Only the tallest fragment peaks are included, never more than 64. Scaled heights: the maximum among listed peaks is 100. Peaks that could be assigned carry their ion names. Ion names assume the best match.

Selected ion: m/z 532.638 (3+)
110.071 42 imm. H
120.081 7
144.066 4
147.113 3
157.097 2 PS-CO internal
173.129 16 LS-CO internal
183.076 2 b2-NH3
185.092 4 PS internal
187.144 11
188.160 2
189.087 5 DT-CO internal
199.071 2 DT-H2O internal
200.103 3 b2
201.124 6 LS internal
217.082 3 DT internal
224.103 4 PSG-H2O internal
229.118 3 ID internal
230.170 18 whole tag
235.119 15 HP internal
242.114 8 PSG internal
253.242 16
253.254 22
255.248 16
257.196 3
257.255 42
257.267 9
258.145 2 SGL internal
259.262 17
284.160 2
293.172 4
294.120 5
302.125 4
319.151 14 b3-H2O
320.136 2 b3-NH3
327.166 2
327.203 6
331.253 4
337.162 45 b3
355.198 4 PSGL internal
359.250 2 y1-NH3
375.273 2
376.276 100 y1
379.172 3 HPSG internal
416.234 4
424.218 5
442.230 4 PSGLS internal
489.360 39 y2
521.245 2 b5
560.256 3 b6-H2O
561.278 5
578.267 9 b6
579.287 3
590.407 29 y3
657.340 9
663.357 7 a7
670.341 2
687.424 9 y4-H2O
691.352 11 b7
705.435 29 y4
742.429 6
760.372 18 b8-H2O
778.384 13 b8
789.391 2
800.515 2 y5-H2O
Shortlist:
* AQHPSGLSIDTIK[TMT6plex] | very strong
Chemical formula: C67[13C]4H119N18[15N]O22; Theoretical neutral mass: 1594.8882 Da; Backbone bonds with an ion: 10 of 12; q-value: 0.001; Source protein: Link domain-containing protein (MGAL_10B058414, A0A8B6BRW7); Organism: Mytilus galloprovincialis; Observed mass: 1594.892 Da; Order not fixed by the main ion series: A1-Q2, P4-S5

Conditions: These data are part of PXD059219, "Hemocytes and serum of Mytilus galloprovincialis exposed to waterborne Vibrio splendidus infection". The biological source of the sample is Mytilus galloprovincialis. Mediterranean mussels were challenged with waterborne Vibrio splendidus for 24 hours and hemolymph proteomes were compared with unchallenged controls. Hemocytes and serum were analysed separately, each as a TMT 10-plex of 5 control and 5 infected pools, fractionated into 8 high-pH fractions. Sample details: run type: fraction series; material: hemocytes; tmt mix: 5 control and 5 Vibrio splendidus infected pools; fraction: high pH fraction 4. Proteins were proteolysed with trypsin. Instrument | LTQ Orbitrap Elite.